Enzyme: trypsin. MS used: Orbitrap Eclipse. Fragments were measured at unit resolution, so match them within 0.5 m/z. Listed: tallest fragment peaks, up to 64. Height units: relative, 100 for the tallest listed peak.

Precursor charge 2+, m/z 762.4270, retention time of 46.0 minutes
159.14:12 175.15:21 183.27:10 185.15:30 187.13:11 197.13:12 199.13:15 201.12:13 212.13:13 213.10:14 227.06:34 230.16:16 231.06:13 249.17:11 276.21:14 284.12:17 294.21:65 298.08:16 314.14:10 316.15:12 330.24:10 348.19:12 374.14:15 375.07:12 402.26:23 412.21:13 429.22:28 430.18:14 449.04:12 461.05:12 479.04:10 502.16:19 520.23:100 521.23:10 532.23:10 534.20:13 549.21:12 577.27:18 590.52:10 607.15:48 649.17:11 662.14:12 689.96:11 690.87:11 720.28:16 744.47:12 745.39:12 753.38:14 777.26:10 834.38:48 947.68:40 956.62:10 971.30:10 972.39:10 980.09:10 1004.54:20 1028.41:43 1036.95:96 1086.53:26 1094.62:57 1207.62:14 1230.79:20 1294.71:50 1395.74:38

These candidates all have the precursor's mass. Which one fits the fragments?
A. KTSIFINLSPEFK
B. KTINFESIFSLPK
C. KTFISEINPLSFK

A. The matched b and y ions number 17 for A, 5 for B and 7 for C.

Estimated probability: 0.99
Identified fragments: 294.21 -> y2 +FK, 520.23 -> y4 +PE, 607.15 -> y5 +S, 720.28 -> y6 +L, 834.38 -> y7 +N, 947.68 -> y8 +I, 1094.62 -> y9 +F, 1207.62 -> y10 +I, 1294.71 -> y11 +S, 1395.74 -> y12 +T, 230.16 -> b2 +KT, 577.27 -> b5 +SIF, 1004.54 -> b9, 1230.79 -> b11 +PE, 276.21 -> y2-H2O, 212.13 -> b2-H2O, 213.10 -> b2-NH3, 412.21 -> b4-H2O, 402.26 -> a4, 753.38 -> p-H2O++, 521.23 -> y4 13C